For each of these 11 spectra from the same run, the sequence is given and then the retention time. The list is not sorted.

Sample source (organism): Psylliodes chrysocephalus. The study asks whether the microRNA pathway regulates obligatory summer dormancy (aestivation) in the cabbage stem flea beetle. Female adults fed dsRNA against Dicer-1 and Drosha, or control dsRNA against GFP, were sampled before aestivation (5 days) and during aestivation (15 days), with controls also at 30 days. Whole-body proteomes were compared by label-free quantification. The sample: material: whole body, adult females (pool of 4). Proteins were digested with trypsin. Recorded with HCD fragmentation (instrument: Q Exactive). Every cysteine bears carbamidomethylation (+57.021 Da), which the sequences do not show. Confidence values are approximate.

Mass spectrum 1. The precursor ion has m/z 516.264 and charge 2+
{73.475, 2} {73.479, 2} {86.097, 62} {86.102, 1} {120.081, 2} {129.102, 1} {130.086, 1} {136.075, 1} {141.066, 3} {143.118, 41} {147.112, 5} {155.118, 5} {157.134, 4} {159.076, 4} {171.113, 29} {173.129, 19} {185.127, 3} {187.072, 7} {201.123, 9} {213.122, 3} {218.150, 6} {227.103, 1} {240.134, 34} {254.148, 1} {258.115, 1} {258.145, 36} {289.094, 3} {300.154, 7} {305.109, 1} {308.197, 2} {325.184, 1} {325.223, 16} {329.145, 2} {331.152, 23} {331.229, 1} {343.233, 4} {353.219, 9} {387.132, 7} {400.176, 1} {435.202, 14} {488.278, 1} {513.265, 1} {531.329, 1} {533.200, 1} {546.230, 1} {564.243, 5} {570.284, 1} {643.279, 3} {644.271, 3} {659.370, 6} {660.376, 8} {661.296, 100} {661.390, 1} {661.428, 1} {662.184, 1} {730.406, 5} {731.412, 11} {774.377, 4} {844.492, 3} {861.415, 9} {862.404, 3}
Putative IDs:
- GLSIPECQK	0.99
Peak labels:
| m/z | ion |
|---|---|
| 86.097 | imm. L/I |
| 129.102 | y1-H2O |
| 130.086 | y1-NH3 |
| 143.118 | a2 |
| 147.112 | y1 |
| 171.113 | b2 |
| 173.129 | int(LS-CO) |
| 201.123 | int(LS) |
| 227.103 | int(PE) |
| 240.134 | b3-H2O |
| 258.145 | b3 |
| 289.094 | int(CQ) |
| 331.152 | y5(2+) |
| 353.219 | b4-H2O |
| 387.132 | int(PEC) |
| 435.202 | y3 |
| 546.230 | y4-H2O |
| 564.243 | y4 |
| 644.271 | y5-NH3 |
| 661.296 | y5 |
| 774.377 | y6 |
| 861.415 | y7 |
RT (min): 23.4

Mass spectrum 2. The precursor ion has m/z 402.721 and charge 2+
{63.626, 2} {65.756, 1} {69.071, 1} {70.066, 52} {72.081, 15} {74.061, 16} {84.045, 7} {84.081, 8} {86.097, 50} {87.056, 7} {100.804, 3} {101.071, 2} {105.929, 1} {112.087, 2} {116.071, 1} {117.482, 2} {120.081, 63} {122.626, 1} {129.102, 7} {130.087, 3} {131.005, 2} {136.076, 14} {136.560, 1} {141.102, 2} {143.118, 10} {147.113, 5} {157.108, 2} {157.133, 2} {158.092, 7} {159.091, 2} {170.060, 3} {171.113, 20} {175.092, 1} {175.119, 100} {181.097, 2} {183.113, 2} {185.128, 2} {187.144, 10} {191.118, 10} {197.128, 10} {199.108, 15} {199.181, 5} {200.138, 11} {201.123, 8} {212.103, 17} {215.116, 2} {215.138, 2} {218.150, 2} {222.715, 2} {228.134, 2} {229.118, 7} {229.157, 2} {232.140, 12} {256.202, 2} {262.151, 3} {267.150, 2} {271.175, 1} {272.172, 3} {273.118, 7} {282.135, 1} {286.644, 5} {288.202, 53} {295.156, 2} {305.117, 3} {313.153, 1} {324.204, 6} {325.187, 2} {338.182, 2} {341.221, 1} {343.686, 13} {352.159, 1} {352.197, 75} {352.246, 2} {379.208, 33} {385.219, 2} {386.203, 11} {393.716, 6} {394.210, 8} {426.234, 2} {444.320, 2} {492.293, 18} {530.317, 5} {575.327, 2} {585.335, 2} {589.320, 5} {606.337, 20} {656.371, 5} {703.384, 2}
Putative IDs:
- TPNIFGR	0.99
Peak labels:
| m/z | ion |
|---|---|
| 70.066 | imm. P |
| 74.061 | a1 |
| 86.097 | imm. L/I |
| 87.056 | imm. N |
| 112.087 | imm. R-NH3 |
| 120.081 | imm. F |
| 157.108 | y1-H2O |
| 158.092 | y1-NH3 |
| 171.113 | a2 |
| 175.119 | y1 |
| 181.097 | b2-H2O |
| 199.108 | b2 |
| 200.138 | int(NI-CO) |
| 212.103 | int(PN) |
| 215.116 | y2-NH3 |
| 228.134 | int(NI) |
| 232.140 | y2 |
| 295.156 | y5-NH3(2+) |
| 313.153 | b3 |
| 325.187 | int(PNI) |
| 343.686 | y6-NH3(2+) |
| 352.197 | y6(2+) |
| 379.208 | y3 |
| 393.716 | precursor-H2O(2+) |
| 394.210 | precursor-NH3(2+) |
| 426.234 | b4 |
| 492.293 | y4 |
| 606.337 | y5 |
| 703.384 | y6 |
RT (min): 27.7

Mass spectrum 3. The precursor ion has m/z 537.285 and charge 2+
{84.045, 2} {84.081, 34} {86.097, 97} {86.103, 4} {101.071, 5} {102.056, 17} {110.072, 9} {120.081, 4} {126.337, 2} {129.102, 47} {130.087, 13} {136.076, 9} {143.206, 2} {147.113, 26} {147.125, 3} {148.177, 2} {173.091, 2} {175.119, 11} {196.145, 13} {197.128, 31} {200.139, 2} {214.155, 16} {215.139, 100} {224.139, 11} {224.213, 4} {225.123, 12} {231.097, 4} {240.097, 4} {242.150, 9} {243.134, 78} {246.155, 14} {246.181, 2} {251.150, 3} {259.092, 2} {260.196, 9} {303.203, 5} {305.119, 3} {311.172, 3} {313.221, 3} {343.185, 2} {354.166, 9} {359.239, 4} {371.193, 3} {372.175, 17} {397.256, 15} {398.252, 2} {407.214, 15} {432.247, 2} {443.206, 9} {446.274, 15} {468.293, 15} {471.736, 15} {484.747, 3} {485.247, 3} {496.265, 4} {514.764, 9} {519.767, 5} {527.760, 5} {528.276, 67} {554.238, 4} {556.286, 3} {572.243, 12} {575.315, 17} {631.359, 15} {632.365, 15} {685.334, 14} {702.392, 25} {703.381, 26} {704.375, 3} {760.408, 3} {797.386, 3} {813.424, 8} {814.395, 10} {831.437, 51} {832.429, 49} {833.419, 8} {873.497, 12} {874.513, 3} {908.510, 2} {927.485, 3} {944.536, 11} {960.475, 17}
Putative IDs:
- LEEAYAHIK	0.99
Peak labels:
| m/z | ion |
|---|---|
| 84.045 | imm. E-H2O |
| 84.081 | imm. K-NH3 |
| 86.097 | imm. L/I |
| 102.056 | imm. E |
| 110.072 | imm. H |
| 129.102 | y1-H2O |
| 130.087 | y1-NH3 |
| 136.076 | imm. Y |
| 147.113 | y1 |
| 215.139 | a2 |
| 225.123 | b2-H2O |
| 231.097 | int(EE-CO) |
| 243.134 | b2 |
| 251.150 | int(HI) |
| 259.092 | int(EE) |
| 260.196 | y2 |
| 343.185 | y6-NH3(2+) |
| 354.166 | b3-H2O |
| 372.175 | b3 |
| 397.256 | y3 |
| 407.214 | y7-H2O(2+) |
| 443.206 | int(AYAH) |
| 468.293 | y4 |
| 471.736 | y8-H2O(2+) |
| 485.247 | int(YAHI) |
| 528.276 | precursor-H2O(2+) |
| 631.359 | y5 |
| 702.392 | y6 |
| 813.424 | y7-H2O |
| 831.437 | y7 |
| 960.475 | y8 |
RT (min): 18.5

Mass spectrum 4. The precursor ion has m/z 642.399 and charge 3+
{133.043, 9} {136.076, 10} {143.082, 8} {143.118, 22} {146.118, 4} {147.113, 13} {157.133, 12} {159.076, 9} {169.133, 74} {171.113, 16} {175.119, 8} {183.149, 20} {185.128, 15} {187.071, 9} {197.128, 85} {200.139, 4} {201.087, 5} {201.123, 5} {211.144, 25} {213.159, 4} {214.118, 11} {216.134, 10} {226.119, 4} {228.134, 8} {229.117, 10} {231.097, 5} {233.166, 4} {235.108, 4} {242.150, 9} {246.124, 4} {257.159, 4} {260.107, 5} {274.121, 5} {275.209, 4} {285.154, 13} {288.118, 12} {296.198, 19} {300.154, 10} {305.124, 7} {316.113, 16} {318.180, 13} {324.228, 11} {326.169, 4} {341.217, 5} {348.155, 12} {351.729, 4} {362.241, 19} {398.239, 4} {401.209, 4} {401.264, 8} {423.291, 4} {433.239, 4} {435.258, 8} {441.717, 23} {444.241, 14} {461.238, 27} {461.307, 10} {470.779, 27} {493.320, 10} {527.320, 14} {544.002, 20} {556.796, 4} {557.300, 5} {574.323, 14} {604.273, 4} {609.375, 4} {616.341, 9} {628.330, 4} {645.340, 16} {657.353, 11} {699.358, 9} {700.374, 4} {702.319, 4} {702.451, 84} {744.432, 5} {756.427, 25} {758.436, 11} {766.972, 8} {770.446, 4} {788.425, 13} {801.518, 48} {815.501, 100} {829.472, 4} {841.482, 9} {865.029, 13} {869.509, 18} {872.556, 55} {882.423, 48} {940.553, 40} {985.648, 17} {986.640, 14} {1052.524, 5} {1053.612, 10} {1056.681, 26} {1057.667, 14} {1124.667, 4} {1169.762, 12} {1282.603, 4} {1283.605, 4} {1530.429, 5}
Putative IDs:
- VPVPSYLIALAVGALVSKK	0.98
Peak labels:
| m/z | ion |
|---|---|
| 136.076 | imm. Y |
| 143.118 | int(AV-CO) |
| 147.113 | y1 |
| 157.133 | int(IA-CO) |
| 169.133 | a2 |
| 171.113 | int(AV) |
| 185.128 | int(IA) |
| 197.128 | b2 |
| 213.159 | int(LV) |
| 216.134 | int(SK) |
| 228.134 | int(AVG) |
| 242.150 | int(GAL) |
| 275.209 | y2 |
| 296.198 | b3 |
| 341.217 | int(LAVG) |
| 348.155 | int(PSY) |
| 351.729 | y7(2+) |
| 362.241 | y3 |
| 401.264 | y8(2+) |
| 461.238 | int(PSYL) |
| 461.307 | y4 |
| 493.320 | y10(2+) |
| 544.002 | y16(3+) |
| 574.323 | int(PSYLI) |
| 609.375 | y18(3+) |
| 702.451 | y7 |
| 756.427 | b7 |
| 766.972 | y15(2+) |
| 801.518 | y8 |
| 815.501 | y16(2+) |
| 865.029 | y17(2+) |
| 869.509 | b8 |
| 872.556 | y9 |
| 940.553 | b9 |
| 985.648 | y10 |
| 1056.681 | y11 |
| 1124.667 | b11 |
| 1169.762 | y12 |
RT (min): 84.4

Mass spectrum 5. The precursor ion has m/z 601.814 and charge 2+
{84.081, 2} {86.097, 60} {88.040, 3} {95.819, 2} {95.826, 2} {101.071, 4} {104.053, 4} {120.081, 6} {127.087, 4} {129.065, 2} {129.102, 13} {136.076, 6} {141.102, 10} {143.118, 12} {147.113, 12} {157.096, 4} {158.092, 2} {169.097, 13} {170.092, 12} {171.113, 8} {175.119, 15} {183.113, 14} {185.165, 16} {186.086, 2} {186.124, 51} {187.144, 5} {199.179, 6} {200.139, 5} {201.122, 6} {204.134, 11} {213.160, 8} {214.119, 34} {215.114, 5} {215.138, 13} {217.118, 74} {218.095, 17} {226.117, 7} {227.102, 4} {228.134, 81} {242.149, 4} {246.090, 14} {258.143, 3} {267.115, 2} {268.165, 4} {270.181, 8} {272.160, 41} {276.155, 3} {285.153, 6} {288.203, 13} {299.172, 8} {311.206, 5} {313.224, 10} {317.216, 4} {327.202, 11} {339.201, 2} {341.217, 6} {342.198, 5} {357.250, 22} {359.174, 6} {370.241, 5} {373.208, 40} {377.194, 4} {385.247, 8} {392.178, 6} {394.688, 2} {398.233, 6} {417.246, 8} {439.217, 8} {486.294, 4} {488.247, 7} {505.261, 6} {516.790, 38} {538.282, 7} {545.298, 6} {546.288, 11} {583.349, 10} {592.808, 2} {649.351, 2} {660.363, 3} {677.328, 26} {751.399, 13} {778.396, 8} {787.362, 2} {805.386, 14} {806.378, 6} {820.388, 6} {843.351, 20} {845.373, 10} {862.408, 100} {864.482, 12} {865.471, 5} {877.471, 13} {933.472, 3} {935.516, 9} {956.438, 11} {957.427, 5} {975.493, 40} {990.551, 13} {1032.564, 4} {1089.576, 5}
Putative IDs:
- AGVLGQMEELR	0.99
Peak labels:
| m/z | ion |
|---|---|
| 86.097 | imm. L/I |
| 101.071 | a2 |
| 104.053 | imm. M |
| 129.065 | b2 |
| 158.092 | y1-NH3 |
| 175.119 | y1 |
| 200.139 | a3 |
| 228.134 | b3 |
| 270.181 | int(GVL) |
| 288.203 | y2 |
| 299.172 | int(LGQ) |
| 313.224 | a4 |
| 341.217 | b4 |
| 394.688 | y6-NH3(2+) |
| 417.246 | y3 |
| 488.247 | y8(2+) |
| 546.288 | y4 |
| 592.808 | precursor-H2O(2+) |
| 677.328 | y5 |
| 805.386 | y6 |
| 862.408 | y7 |
| 975.493 | y8 |
Probably mixed in: NVIVEYIPEK, 2+, precursor 602.34. Ions: y1 147.113, b2 214.119, y2 276.155, b3 327.202, y3 373.208, y4 486.294, y5 649.351, y6 778.396, y7 877.471, y8 990.551
RT (min): 40.2

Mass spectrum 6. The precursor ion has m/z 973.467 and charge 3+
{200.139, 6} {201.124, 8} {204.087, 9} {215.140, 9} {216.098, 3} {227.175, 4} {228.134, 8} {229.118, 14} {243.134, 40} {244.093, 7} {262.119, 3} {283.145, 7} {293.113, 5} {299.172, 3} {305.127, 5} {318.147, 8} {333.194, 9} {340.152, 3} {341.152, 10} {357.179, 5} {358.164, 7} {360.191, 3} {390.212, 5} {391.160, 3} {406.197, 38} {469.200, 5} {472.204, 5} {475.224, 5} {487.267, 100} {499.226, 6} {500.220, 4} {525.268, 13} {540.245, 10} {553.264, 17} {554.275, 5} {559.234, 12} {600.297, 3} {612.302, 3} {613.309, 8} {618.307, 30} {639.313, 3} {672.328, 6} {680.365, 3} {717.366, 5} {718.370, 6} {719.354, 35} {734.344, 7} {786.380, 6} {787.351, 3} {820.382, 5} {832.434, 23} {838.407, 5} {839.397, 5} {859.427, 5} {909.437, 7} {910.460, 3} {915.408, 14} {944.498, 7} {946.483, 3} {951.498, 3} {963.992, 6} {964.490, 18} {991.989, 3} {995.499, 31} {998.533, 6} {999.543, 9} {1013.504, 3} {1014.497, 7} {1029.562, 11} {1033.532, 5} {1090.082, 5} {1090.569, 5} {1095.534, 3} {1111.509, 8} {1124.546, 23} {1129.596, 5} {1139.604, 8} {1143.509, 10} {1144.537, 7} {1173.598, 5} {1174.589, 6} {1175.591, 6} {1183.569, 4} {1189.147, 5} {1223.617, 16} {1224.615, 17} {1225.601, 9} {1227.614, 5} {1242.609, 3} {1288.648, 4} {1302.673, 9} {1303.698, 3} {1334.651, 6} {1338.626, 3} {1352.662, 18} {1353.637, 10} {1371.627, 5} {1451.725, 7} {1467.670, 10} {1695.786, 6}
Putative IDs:
- IEYFPSTASDLNEVEVEYLTMPGWK	0.99
Peak labels:
| m/z | ion |
|---|---|
| 200.139 | int(LN-CO) |
| 201.124 | int(DL-CO) |
| 215.140 | a2 |
| 216.098 | int(NE-CO) |
| 228.134 | int(LN) |
| 229.118 | int(DL) |
| 243.134 | b2 |
| 244.093 | int(NE) |
| 293.113 | int(EY) |
| 333.194 | y2 |
| 340.152 | int(EVE-H2O) |
| 357.179 | int(LNE) |
| 358.164 | int(EVE) |
| 390.212 | y3 |
| 406.197 | b3 |
| 472.204 | int(DLNE) |
| 487.267 | y4 |
| 525.268 | a4 |
| 553.264 | b4 |
| 559.234 | int(PSTASD) |
| 612.302 | y10(2+) |
| 618.307 | y5 |
| 717.366 | y12-H2O(2+) |
| 719.354 | y6 |
| 820.382 | b7-H2O |
| 832.434 | y7 |
| 838.407 | b7 |
| 839.397 | y14-NH3(2+) |
| 909.437 | b8 |
| 995.499 | y8 |
| 1111.509 | b10 |
| 1124.546 | y9 |
| 1183.569 | y21(2+) |
| 1223.617 | y10 |
| 1224.615 | y10 M+1 |
| 1334.651 | y11-H2O |
| 1338.626 | b12 |
| 1352.662 | y11 |
| 1451.725 | y12 |
| 1467.670 | b13 |
| 1695.786 | b15 |
RT (min): 83.5

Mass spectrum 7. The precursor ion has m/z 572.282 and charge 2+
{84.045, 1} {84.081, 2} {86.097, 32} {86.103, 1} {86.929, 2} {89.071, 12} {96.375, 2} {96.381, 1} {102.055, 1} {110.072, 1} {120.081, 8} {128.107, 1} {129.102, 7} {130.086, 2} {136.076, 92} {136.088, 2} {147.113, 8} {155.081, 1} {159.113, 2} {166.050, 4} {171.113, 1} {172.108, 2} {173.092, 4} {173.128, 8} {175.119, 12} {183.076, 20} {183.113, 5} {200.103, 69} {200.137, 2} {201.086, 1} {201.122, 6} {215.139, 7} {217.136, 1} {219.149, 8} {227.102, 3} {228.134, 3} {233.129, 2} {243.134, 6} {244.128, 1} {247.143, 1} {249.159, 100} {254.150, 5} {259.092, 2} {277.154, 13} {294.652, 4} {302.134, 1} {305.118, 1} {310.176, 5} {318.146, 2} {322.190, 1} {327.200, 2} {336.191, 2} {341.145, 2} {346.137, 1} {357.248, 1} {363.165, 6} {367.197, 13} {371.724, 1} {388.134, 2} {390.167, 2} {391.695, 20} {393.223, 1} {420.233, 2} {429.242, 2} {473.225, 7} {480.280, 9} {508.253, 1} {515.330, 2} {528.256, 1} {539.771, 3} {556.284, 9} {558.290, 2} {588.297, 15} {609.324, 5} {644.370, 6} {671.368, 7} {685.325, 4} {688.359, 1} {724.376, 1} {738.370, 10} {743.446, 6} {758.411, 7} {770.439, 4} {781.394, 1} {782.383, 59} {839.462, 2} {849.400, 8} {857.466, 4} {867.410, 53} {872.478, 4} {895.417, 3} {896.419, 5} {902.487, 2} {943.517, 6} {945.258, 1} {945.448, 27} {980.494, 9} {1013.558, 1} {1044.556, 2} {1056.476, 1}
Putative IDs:
- YIEEELGYK	0.99
Peak labels:
| m/z | ion |
|---|---|
| 84.045 | imm. E-H2O |
| 84.081 | imm. K-NH3 |
| 86.097 | imm. L/I |
| 102.055 | imm. E |
| 129.102 | y1-H2O |
| 130.086 | y1-NH3 |
| 136.076 | imm. Y |
| 147.113 | y1 |
| 171.113 | int(LG) |
| 215.139 | int(IE-CO) |
| 243.134 | int(IE) |
| 249.159 | a2 |
| 259.092 | int(EE) |
| 277.154 | b2 |
| 310.176 | y2 |
| 367.197 | y3 |
| 388.134 | int(EEE) |
| 480.280 | y4 |
| 609.324 | y5 |
| 738.370 | y6 |
| 849.400 | y7-H2O |
| 867.410 | y7 |
| 980.494 | y8 |
Probably mixed in: VTAEVELQVR, 2+, precursor 572.32. Ions: y1 175.119, b2 201.122, y4 515.330, y5 644.370, y7 872.478, y8 943.517
RT (min): 30.7

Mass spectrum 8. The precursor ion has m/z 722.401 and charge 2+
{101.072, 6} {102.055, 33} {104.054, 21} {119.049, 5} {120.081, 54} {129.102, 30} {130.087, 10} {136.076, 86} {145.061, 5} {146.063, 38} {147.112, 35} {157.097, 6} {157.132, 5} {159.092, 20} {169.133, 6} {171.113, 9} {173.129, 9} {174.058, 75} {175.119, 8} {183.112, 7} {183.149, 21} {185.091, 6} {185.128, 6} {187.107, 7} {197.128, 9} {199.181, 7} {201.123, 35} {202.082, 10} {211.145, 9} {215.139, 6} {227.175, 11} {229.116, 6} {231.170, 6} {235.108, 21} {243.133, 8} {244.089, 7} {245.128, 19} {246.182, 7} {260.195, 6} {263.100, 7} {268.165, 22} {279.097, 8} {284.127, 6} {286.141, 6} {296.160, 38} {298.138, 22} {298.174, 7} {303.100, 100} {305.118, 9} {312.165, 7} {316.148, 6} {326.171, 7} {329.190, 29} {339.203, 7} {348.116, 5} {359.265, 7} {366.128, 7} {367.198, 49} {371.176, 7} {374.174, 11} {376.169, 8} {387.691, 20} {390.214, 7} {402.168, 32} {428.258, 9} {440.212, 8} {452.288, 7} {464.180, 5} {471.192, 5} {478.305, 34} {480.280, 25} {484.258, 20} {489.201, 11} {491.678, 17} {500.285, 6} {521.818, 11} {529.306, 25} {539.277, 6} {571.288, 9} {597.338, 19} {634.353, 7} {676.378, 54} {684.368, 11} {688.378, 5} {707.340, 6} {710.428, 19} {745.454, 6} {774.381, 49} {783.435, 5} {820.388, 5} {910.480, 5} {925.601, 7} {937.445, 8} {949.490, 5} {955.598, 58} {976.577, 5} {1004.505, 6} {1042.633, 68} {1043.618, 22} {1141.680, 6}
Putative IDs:
- [+42.0106]-MEVSPLCIILVK	0.99
Peak labels:
| m/z | ion |
|---|---|
| 102.055 | imm. E |
| 104.054 | imm. M |
| 129.102 | y1-H2O |
| 130.087 | y1-NH3 |
| 146.063 | a1 |
| 147.112 | y1 |
| 174.058 | b1 |
| 246.182 | y2 |
| 298.138 | int(EVS-H2O) |
| 298.174 | int(SPL) |
| 303.100 | b2 |
| 316.148 | int(EVS) |
| 359.265 | y3 |
| 371.176 | int(PLC) |
| 374.174 | a3 |
| 402.168 | b3 |
| 471.192 | b4-H2O |
| 478.305 | y8(2+) |
| 484.258 | int(PLCI) |
| 489.201 | b4 |
| 521.818 | y9(2+) |
| 597.338 | int(PLCII) |
| 710.428 | int(PLCIIL) |
| 745.454 | y6 |
| 955.598 | y8 |
| 1042.633 | y9 |
RT (min): 91.5

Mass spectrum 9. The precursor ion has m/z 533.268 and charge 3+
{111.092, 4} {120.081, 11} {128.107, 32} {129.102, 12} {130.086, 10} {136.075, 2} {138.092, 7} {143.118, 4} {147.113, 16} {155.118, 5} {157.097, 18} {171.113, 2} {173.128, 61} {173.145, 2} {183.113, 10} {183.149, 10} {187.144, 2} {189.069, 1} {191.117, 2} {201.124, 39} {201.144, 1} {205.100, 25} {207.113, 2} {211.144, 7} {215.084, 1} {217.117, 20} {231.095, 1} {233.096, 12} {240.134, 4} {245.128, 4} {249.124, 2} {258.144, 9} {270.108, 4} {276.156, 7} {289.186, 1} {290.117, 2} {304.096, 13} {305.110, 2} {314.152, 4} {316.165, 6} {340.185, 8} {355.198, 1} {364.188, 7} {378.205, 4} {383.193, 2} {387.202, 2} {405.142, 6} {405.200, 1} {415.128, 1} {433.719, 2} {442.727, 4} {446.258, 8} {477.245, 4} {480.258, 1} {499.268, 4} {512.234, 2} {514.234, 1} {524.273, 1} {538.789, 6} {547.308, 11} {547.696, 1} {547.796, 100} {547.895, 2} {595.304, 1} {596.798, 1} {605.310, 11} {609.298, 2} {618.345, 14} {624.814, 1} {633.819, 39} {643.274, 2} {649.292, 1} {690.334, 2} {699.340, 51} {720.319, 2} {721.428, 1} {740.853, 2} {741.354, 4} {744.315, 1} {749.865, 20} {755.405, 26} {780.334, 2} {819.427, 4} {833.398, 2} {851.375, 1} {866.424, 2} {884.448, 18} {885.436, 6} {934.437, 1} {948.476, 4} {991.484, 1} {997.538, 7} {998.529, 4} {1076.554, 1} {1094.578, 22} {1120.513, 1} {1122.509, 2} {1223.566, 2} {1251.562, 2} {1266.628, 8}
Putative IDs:
- VTMGDPLEHATGLEK	0.99
Peak labels:
| m/z | ion |
|---|---|
| 129.102 | y1-H2O |
| 130.086 | y1-NH3 |
| 143.118 | int(GL-CO) |
| 147.113 | y1 |
| 171.113 | int(GL) |
| 173.128 | a2 |
| 183.113 | b2-H2O |
| 183.149 | int(PL-CO) |
| 189.069 | int(MG) |
| 201.124 | b2 |
| 205.100 | int(TM-CO) |
| 211.144 | int(PL) |
| 215.084 | int(TM-H2O) |
| 233.096 | int(TM) |
| 258.144 | y2-H2O |
| 270.108 | int(GDP) |
| 276.156 | y2 |
| 290.117 | int(TMG) |
| 304.096 | int(MGD) |
| 314.152 | b3-H2O |
| 340.185 | int(PLE) |
| 378.205 | y7(2+) |
| 383.193 | int(GDPL) |
| 405.142 | int(TMGD) |
| 433.719 | y8-H2O(2+) |
| 442.727 | y8(2+) |
| 446.258 | y4 |
| 477.245 | int(PLEH) |
| 499.268 | y9(2+) |
| 538.789 | y10-H2O(2+) |
| 547.308 | y5 |
| 547.796 | y10(2+) |
| 596.798 | y11-NH3(2+) |
| 605.310 | y11(2+) |
| 618.345 | y6 |
| 624.814 | y12-H2O(2+) |
| 633.819 | y12(2+) |
| 690.334 | y13-H2O(2+) |
| 699.340 | y13(2+) |
| 740.853 | y14-H2O(2+) |
| 741.354 | y14-NH3(2+) |
| 749.865 | y14(2+) |
| 755.405 | y7 |
| 884.448 | y8 |
| 997.538 | y9 |
| 1094.578 | y10 |
| 1266.628 | y12 |
RT (min): 34.6

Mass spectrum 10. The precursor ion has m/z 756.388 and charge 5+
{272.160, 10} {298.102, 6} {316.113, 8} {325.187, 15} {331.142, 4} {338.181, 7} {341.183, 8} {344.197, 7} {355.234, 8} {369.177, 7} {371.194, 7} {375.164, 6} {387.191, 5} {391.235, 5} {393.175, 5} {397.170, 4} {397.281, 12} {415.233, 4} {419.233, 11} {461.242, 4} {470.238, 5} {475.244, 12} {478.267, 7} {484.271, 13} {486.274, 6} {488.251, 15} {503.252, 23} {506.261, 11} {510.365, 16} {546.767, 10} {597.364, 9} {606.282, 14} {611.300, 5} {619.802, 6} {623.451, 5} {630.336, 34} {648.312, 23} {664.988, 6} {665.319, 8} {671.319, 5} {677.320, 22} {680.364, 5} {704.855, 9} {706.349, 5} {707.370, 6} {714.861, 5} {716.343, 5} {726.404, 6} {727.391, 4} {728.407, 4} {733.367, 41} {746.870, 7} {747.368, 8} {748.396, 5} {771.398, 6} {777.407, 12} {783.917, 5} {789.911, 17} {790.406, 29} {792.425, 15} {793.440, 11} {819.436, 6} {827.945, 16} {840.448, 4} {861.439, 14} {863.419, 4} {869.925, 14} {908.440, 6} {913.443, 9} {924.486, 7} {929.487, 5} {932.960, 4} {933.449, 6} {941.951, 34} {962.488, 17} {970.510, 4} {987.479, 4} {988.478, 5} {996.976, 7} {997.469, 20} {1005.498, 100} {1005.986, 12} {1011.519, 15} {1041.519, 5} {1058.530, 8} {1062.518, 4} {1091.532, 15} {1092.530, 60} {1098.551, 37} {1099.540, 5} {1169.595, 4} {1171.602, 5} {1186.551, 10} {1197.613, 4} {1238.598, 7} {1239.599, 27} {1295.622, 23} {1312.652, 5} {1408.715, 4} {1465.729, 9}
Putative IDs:
- ILQEIENSNKPFVAAIQGSCLGLGFETALAMHYR	0.99
Peak labels:
| m/z | ion |
|---|---|
| 331.142 | int(CLG) |
| 338.181 | y2 |
| 344.197 | int(PFV) |
| 355.234 | b3 |
| 371.194 | int(LQE) |
| 387.191 | y6-NH3(2+) |
| 415.233 | int(PFVA) |
| 470.238 | y12(3+) |
| 475.244 | y3 |
| 484.271 | b4 |
| 486.274 | int(PFVAA) |
| 597.364 | b5 |
| 606.282 | y4 |
| 611.300 | y10-NH3(2+) |
| 619.802 | y10(2+) |
| 648.312 | y11(2+) |
| 677.320 | y5 |
| 704.855 | y12(2+) |
| 707.370 | b12(2+) |
| 726.404 | b6 |
| 733.367 | y13(2+) |
| 748.396 | b13-NH3(2+) |
| 783.917 | b14-NH3(2+) |
| 789.911 | y14(2+) |
| 790.406 | y6 |
| 792.425 | b14(2+) |
| 819.436 | b15-NH3(2+) |
| 827.945 | b15(2+) |
| 840.448 | b7 |
| 861.439 | y7 |
| 869.925 | y15(2+) |
| 913.443 | y16(2+) |
| 932.960 | y17-H2O(2+) |
| 933.449 | y17-NH3(2+) |
| 941.951 | y17(2+) |
| 962.488 | y8 |
| 996.976 | y18-H2O(2+) |
| 997.469 | y18-NH3(2+) |
| 1005.986 | y18(2+) |
| 1041.519 | b9 |
| 1062.518 | y19(2+) |
| 1091.532 | y9 |
| 1238.598 | y10 |
| 1295.622 | y11 |
| 1408.715 | y12 |
| 1465.729 | y13 |
Probably mixed in: EADVSSMLDTLGFK, 2+, precursor 756.87. Ions: b3 316.113, y6 680.364, y8 924.486, y9 1011.519, y10 1098.551, y11 1197.613, y12 1312.652
RT (min): 75.6

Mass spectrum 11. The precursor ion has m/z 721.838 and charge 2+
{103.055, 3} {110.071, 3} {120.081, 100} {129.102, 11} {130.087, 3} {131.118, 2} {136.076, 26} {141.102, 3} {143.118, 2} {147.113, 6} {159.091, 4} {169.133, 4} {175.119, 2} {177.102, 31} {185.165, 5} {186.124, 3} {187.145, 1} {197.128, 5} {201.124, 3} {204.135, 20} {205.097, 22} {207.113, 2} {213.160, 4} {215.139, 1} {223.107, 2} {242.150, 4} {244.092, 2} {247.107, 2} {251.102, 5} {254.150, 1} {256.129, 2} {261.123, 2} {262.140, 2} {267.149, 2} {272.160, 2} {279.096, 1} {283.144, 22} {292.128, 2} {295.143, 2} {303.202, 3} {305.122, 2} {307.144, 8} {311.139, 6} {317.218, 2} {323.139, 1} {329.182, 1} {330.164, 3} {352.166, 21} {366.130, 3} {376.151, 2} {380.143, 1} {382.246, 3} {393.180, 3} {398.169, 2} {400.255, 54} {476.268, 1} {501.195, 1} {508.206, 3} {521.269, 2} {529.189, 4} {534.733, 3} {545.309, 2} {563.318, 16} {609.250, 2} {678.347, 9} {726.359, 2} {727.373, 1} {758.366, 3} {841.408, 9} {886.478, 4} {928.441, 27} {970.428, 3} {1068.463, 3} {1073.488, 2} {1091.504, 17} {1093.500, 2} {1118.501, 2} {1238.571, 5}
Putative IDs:
- GFFYSYDYPVGK	0.99
Peak labels:
| m/z | ion |
|---|---|
| 120.081 | imm. F |
| 129.102 | y1-H2O |
| 130.087 | y1-NH3 |
| 136.076 | imm. Y |
| 147.113 | y1 |
| 169.133 | int(PV-CO) |
| 177.102 | a2 |
| 186.124 | y2-H2O |
| 197.128 | int(PV) |
| 204.135 | y2 |
| 205.097 | b2 |
| 223.107 | int(YS-CO) |
| 251.102 | int(YS) |
| 254.150 | int(PVG) |
| 261.123 | int(YP) |
| 267.149 | int(FF-CO) |
| 279.096 | int(YD) |
| 283.144 | int(FY-CO) |
| 295.143 | int(FF) |
| 303.202 | y3 |
| 311.139 | int(FY) |
| 352.166 | b3 |
| 366.130 | int(SYD) |
| 376.151 | int(DYP) |
| 382.246 | y4-H2O |
| 398.169 | int(FYS) |
| 400.255 | y4 |
| 529.189 | int(YSYD) |
| 563.318 | y5 |
| 678.347 | y6 |
| 841.408 | y7 |
| 928.441 | y8 |
| 1073.488 | y9-H2O |
| 1091.504 | y9 |
| 1238.571 | y10 |
RT (min): 53.5